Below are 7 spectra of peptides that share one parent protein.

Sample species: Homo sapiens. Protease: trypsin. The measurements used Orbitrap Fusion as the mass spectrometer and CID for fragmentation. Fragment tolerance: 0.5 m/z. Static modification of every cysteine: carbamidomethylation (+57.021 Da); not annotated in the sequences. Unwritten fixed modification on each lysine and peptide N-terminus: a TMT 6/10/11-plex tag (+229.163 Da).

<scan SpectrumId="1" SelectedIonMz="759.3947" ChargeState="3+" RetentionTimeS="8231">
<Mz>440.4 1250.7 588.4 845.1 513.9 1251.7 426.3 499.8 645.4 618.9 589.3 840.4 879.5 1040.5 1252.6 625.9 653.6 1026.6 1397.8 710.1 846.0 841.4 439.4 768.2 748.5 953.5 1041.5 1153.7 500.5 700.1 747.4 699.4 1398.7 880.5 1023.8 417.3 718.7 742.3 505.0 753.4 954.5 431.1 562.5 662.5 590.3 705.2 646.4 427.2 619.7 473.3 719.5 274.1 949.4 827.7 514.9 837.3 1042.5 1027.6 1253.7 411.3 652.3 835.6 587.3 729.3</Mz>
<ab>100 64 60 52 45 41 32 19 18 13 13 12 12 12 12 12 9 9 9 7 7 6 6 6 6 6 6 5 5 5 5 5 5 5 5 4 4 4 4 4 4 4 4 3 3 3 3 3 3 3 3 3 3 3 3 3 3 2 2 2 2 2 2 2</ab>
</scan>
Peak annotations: {"440.4": "b(7)^2", "473.3": "b(3)", "513.9": "b(8)^2", "562.5": "b(9)^2", "588.4": "b(4)", "589.3": "b(4) isotope", "618.9": "b(10)^2", "625.9": "y(11)^2", "645.4": "b(5)", "646.4": "b(5) isotope", "652.3": "y(5)", "653.6": "b(11)-H2O^2", "662.5": "b(11)^2", "699.4": "y(12)^2", "742.3": "b(6)", "840.4": "y(7)", "841.4": "y(7) isotope", "845.1": "y(15)^2", "879.5": "b(7)", "880.5": "b(7) isotope", "949.4": "b(16)^2", "953.5": "y(8)", "954.5": "y(8) isotope", "1026.6": "b(8)", "1027.6": "b(8) isotope", "1040.5": "y(9)", "1041.5": "y(9) isotope", "1153.7": "y(10)", "1250.7": "y(11)", "1251.7": "y(11) isotope", "1397.8": "y(12)", "1398.7": "y(12) isotope"}
Interpretation: SGVDGPHFPLSLSTCLFGR
Probability: 0.99

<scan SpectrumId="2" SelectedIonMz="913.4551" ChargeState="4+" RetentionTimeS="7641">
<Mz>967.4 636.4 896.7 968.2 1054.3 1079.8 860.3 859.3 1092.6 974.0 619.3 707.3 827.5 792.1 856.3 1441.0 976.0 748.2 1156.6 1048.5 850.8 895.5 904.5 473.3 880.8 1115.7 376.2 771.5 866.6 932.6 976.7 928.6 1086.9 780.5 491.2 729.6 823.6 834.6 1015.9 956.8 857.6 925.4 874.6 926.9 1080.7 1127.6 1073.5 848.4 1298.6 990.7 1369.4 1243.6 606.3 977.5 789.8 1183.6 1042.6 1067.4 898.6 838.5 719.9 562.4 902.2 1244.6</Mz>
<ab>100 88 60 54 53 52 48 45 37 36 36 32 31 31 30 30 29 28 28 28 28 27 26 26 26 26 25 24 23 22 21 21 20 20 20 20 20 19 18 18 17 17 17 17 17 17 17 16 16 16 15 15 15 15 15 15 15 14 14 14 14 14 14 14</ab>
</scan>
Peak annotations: {"376.2": "y(1)", "473.3": "y(2)-H2O", "491.2": "y(2)", "606.3": "y(3)", "707.3": "y(4)", "823.6": "b(20)^3", "838.5": "y(5)", "859.3": "y(14)^2", "860.3": "y(20)^3", "866.6": "b(21)^3", "898.6": "y(21)^3", "925.4": "y(6)", "967.4": "b(14)^2", "1015.9": "b(15)^2 or b(25)^3", "1042.6": "b(16)-H2O^2", "1054.3": "y(7) or b(26)^3", "1073.5": "b(8)", "1092.6": "b(27)^3", "1115.7": "b(18)^2", "1183.6": "y(8)"}
Interpretation: ESAQAIEDLAGFKDPAAGHTEESMTDDK
Probability: 0.99

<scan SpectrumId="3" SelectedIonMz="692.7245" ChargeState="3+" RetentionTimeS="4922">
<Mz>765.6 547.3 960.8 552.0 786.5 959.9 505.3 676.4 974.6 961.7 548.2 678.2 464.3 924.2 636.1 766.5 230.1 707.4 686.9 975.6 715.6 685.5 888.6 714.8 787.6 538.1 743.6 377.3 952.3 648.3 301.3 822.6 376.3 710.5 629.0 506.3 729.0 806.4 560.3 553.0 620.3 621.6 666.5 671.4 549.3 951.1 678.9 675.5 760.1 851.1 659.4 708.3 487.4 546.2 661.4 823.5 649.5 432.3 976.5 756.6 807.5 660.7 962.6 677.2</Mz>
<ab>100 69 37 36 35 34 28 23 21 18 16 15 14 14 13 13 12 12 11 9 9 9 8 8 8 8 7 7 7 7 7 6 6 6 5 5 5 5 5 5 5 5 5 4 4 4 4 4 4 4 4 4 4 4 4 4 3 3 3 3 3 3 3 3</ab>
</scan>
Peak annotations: {"301.3": "b(1)", "376.3": "y(1)", "432.3": "b(2)", "505.3": "y(2)", "506.3": "y(2) isotope", "547.3": "b(3)", "548.2": "b(3) isotope", "552.0": "b(6)^2", "620.3": "y(3)", "636.1": "b(8)^2", "648.3": "b(4)", "649.5": "b(4) isotope", "666.5": "y(8)^2", "676.4": "b(9)-H2O^2", "685.5": "b(9)^2", "686.9": "precursor-H2O^3", "707.4": "y(4)", "708.3": "y(4) isotope", "714.8": "y(9)^2", "729.0": "b(10)^2", "765.6": "y(10)^2", "786.5": "b(11)^2", "806.4": "y(5)", "807.5": "y(5) isotope", "851.1": "b(12)^2", "888.6": "y(12)^2", "974.6": "y(7)", "975.6": "y(7) isotope"}
Interpretation: AMDTPKPAVSDEK
Probability: 0.99

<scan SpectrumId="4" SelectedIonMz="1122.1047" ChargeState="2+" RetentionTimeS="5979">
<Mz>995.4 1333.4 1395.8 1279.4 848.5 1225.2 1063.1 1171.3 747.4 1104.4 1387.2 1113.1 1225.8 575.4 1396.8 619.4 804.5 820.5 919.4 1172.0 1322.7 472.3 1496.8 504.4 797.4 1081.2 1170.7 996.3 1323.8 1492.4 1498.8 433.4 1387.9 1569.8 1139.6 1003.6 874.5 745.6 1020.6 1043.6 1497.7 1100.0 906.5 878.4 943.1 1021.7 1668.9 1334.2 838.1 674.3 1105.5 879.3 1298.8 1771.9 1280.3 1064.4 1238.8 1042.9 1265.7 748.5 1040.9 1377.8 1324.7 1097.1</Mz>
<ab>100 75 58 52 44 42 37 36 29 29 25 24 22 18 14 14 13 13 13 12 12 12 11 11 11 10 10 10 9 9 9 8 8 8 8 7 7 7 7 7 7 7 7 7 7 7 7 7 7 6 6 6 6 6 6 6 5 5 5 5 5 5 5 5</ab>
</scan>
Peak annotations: {"433.4": "y(2)", "472.3": "b(2)", "504.4": "y(3)", "575.4": "y(4)", "619.4": "b(3)", "674.3": "y(5)", "745.6": "y(6)", "747.4": "b(4)", "748.5": "b(4) isotope", "820.5": "a(5)", "848.5": "b(5)", "874.5": "y(7)", "943.1": "y(16)^2", "1003.6": "y(8)", "1113.1": "precursor-H2O^2", "1139.6": "b(8)", "1298.8": "y(11)", "1377.8": "y(12)-H2O", "1395.8": "y(12)", "1396.8": "y(12) isotope", "1496.8": "y(13)", "1497.7": "y(13) isotope", "1498.8": "b(11)", "1569.8": "b(12)", "1668.9": "b(13)", "1771.9": "y(15)"}
Interpretation: ELFQTPGHTEEAVAAGK
Probability: 0.99

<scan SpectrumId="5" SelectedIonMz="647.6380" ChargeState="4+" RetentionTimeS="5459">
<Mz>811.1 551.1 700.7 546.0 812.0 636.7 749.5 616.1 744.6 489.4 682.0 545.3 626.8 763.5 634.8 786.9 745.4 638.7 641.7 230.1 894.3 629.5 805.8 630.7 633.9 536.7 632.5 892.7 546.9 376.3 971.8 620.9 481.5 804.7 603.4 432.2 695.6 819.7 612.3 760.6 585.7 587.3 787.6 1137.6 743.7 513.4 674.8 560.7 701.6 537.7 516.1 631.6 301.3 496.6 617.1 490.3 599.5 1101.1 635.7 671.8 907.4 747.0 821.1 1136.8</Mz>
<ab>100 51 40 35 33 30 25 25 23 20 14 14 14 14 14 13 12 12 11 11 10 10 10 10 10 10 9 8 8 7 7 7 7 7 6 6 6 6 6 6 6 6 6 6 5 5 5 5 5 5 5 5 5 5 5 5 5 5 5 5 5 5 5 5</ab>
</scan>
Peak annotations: {"301.3": "b(1)", "376.3": "y(1)", "432.2": "b(2)", "481.5": "y(4)^2", "489.4": "y(2)", "490.3": "y(2) isotope", "545.3": "b(3)", "546.0": "y(5)^2", "551.1": "b(6)^2", "599.5": "b(7)^2", "603.4": "y(6)^2", "616.1": "y(11)^3", "634.8": "b(8)^2", "682.0": "y(13)^3", "700.7": "b(14)^3", "744.6": "y(10)^2", "749.5": "b(11)^2", "763.5": "y(15)^3", "971.8": "y(12)^2"}
Interpretation: AMLTPKPAGGDEKDIK
Probability: 0.99

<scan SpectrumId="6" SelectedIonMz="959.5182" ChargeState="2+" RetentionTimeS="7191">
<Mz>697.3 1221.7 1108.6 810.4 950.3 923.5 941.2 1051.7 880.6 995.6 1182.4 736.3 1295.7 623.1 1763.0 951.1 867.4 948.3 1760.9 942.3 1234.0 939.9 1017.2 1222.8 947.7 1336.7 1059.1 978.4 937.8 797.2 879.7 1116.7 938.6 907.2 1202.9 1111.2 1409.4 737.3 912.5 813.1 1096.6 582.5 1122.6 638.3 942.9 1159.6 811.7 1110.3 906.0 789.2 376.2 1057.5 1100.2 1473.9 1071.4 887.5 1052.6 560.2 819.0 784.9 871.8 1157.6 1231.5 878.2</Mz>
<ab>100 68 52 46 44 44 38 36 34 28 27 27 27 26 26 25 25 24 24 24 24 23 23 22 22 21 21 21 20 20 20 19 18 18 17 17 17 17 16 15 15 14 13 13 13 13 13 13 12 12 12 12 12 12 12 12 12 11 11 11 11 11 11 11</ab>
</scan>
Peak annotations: {"376.2": "y(1)", "697.3": "b(4)", "736.3": "y(4)", "810.4": "b(5)", "867.4": "y(5)", "923.5": "b(6)", "950.3": "precursor-H2O^2", "995.6": "y(6)", "1051.7": "b(7)", "1052.6": "b(7) isotope", "1108.6": "y(7)", "1221.7": "y(8)", "1222.8": "y(8) isotope", "1295.7": "b(9)", "1336.7": "y(9)"}
Interpretation: SQHDILQMICSK
Probability: 0.99

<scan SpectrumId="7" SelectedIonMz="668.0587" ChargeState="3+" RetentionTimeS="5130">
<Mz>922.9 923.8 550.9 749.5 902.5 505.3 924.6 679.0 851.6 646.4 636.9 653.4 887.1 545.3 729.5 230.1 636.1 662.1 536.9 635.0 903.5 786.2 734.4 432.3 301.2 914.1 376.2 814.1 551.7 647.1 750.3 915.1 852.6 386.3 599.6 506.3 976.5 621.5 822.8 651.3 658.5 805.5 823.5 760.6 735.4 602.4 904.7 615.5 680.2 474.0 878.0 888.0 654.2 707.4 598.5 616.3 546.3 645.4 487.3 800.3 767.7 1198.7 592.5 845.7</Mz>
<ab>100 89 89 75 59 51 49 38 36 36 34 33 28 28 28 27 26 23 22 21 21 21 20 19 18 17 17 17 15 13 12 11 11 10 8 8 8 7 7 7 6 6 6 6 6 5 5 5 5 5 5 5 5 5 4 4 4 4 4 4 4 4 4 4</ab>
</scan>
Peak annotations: {"301.2": "b(1)", "376.2": "y(1)", "432.3": "b(2)", "487.3": "y(2)-H2O", "505.3": "y(2)", "506.3": "y(2) isotope", "545.3": "b(3)", "546.3": "b(3) isotope", "550.9": "b(6)^2", "599.6": "b(7)^2", "602.4": "y(3)-H2O", "621.5": "y(8)-H2O^2", "635.0": "b(8)^2", "646.4": "b(4)", "662.1": "precursor-H2O^3", "679.0": "y(9)^2", "729.5": "y(10)^2", "734.4": "y(5)", "735.4": "y(5) isotope", "749.5": "b(11)^2", "786.2": "y(11)^2", "814.1": "b(12)^2", "851.6": "y(12)^2", "902.5": "y(7)", "903.5": "y(7) isotope"}
Interpretation: AMLTPKPAGGDEK
Probability: 0.99

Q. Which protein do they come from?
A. Proliferation marker protein Ki-67 (MKI67, P46013).